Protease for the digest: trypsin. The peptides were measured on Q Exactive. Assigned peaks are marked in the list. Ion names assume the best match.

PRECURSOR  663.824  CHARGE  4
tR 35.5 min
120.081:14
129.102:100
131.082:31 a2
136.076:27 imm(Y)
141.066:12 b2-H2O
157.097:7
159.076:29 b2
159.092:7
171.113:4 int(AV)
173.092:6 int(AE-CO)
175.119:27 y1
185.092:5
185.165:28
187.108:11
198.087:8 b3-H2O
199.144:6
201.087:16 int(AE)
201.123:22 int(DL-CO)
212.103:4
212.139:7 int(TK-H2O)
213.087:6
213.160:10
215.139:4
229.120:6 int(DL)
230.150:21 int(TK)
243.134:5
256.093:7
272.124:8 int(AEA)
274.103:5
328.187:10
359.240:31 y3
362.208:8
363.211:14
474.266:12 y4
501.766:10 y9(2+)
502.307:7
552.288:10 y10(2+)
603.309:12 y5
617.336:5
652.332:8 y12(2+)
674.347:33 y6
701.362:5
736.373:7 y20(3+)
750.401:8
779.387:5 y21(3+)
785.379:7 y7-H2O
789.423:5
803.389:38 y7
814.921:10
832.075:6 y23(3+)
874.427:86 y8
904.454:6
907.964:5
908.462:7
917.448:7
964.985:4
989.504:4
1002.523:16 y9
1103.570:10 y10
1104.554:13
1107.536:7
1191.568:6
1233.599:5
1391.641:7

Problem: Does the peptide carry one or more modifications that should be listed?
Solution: Modifications to report: none.

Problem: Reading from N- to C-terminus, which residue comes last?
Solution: The residue is arginine (R).

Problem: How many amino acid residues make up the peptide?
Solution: Peptide length = 25 residues.

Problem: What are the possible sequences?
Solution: ASGTEDAVRVYAEAETKAEAEDLAR (very strong)
Another precursor seems to contribute: LVDIGNNNWEVVREVGNEDAAGKR (4+), giving b2 213.160, b3 328.187, y5 502.307, y6 617.336, y9 917.448